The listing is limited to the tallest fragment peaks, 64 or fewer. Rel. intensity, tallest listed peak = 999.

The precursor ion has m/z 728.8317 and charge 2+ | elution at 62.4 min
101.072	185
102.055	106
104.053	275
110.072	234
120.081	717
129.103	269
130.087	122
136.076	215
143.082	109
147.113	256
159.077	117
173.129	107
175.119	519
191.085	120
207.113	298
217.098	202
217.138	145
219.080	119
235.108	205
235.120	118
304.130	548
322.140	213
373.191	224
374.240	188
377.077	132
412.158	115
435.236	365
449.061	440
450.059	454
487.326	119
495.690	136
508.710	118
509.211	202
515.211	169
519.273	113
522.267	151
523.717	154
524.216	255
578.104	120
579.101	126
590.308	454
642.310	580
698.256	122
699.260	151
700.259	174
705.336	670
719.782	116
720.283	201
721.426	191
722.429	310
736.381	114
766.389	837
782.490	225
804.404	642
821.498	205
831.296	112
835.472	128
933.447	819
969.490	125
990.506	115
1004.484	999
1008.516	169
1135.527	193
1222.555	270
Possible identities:
1. FSSMAEVDAAMAAR - 0.99
Elemental formula: C60H97N17O21S2
Monoisotopic mass: 1455.6486 Da
Precursor error: +0.1 ppm
Order not fixed by the main ion series: F1-S2, A10-A13
Annotation: {"175.12": "y1", "519.27": "y5", "590.31": "y6", "705.34": "y7", "804.40": "y8", "933.45": "y9", "1004.48": "y10", "1135.53": "y11", "1222.56": "y12", "235.11": "b2", "322.14": "b3", "524.22": "b5", "217.10": "b2-H2O", "304.13": "b3-H2O", "207.11": "a2", "143.08": "AA internal", "191.09": "SM-CO internal", "219.08": "SM internal", "102.06": "Imm-E", "104.05": "Imm-M", "120.08": "Imm-F"}

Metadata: Sample organism: Homo sapiens. The sample: material: kidney tissue; method: LC-MS/MS, Q Exactive HF. Dissociation method: HCD.